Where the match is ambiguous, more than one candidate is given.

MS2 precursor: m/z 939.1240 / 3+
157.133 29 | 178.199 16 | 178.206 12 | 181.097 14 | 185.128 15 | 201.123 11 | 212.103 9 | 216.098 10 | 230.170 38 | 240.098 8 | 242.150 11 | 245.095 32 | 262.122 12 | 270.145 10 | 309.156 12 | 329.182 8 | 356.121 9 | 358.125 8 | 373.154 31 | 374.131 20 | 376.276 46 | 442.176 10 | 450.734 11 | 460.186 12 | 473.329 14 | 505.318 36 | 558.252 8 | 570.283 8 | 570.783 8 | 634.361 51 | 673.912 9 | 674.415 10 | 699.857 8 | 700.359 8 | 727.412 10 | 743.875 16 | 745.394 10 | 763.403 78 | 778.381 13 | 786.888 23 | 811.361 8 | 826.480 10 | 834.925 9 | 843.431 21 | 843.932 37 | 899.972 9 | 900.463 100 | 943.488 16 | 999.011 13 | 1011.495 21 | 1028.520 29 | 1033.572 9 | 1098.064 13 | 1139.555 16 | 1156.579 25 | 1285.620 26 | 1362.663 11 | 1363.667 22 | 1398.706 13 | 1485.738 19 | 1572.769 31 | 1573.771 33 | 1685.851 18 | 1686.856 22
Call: ALGSNDPM(+15.99)QSILSSLEQQHEEEK(+229.16)
Match confidence: 0.95
Formula: C114[13C]4H192N31[15N]O45S | Calculated monoisotopic mass: 2814.3545 Da | Bonds covered: 18 of 22 | Protein: Kinesin family member 13B (Kif13b, A0A286YCV9) | Protein positions: 600-622 | Protein's organism: Mus musculus | Precursor neutral mass: 2814.350 Da | Residues whose order the peaks leave open: A1-L2, N5-D6, P7-Q9
Explained peaks:
157.133 29 [a(2)] | 178.199 16 [?] | 178.206 12 [?] | 181.097 14 [?] | 185.128 15 [b(2)] | 201.123 11 [SI internal] | 212.103 9 [?] | 216.098 10 [QS internal] | 230.170 38 [whole tag] | 240.098 8 [?] | 242.150 11 [b(3)] | 245.095 32 [PM(+15.99) internal] | 262.122 12 [?] | 270.145 10 [?] | 309.156 12 [?] | 329.182 8 [b(4)] | 356.121 9 [?] | 358.125 8 [?] | 373.154 31 [PM(+15.99)Q internal] | 374.131 20 [GSND internal] | 376.276 46 [y(1)] | 442.176 10 [?] | 450.734 11 [y(5)++] | 460.186 12 [PM(+15.99)QS internal] | 473.329 14 [?] | 505.318 36 [y(2)] | 558.252 8 [b(6)] | 570.283 8 [y(7)-NH3++] | 570.783 8 [y(7)-NH3++ 13C] | 634.361 51 [y(3)] | 673.912 9 [?] | 674.415 10 [?] | 699.857 8 [y(9)++] | 700.359 8 [y(9)++ 13C] | 727.412 10 [?] | 743.875 16 [?] | 745.394 10 [y(4)-H2O] | 763.403 78 [y(4)] | 778.381 13 [y(11)-NH3++] | 786.888 23 [y(11)++] | 811.361 8 [?] | 826.480 10 [?] | 834.925 9 [y(12)-NH3++] | 843.431 21 [y(12)++] | 843.932 37 [y(12)++ 13C] | 899.972 9 [y(13)++] | 900.463 100 [y(5)] | 943.488 16 [y(14)++] | 999.011 13 [y(15)-NH3++] | 1011.495 21 [y(6)-NH3] | 1028.520 29 [y(6)] | 1033.572 9 [?] | 1098.064 13 [?] | 1139.555 16 [y(7)-NH3] | 1156.579 25 [y(7)] | 1285.620 26 [y(8)] | 1362.663 11 [?] | 1363.667 22 [y(22)-H2O++] | 1398.706 13 [y(9)] | 1485.738 19 [y(10)] | 1572.769 31 [y(11)] | 1573.771 33 [y(11) 13C] | 1685.851 18 [y(12)] | 1686.856 22 [y(12) 13C]

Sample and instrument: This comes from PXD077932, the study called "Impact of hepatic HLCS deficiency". Organism of origin: Mus musculus. Experimental condition: run type: fraction series; material: liver; genotype: Hlcs floxed; time: 24 h fasted; tmt mix: eGFP-injected control and iCre-injected Hlcs liver knockout; fraction: 24. The sample was digested using trypsin. Instrument: Orbitrap Fusion Lumos (fragmentation by HCD).